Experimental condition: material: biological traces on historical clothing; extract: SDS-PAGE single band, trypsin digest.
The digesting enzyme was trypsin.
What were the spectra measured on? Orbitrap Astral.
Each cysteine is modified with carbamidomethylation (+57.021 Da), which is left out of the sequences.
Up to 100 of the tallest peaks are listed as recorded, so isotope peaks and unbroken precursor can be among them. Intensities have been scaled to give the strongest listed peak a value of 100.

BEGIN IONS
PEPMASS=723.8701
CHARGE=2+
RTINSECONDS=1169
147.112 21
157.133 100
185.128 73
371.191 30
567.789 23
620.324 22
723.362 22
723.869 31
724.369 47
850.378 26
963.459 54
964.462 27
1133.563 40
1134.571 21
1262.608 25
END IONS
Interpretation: AIEGILDDKDETK
Confidence in the match: 99%
Modifications: none
Share of listed intensity explained: 92%
Bond coverage: 7 of 12
Identified fragments: y1+ at 147.112; a2+ at 157.133; b2+ at 185.128; b4+ at 371.191; y5+ at 620.324; parent++ at 723.869; parent++ isotope at 724.369; y7+ at 850.378; y8+ at 963.459; y8+ isotope at 964.462; y10+ at 1133.563; y10+ isotope at 1134.571; y11+ at 1262.608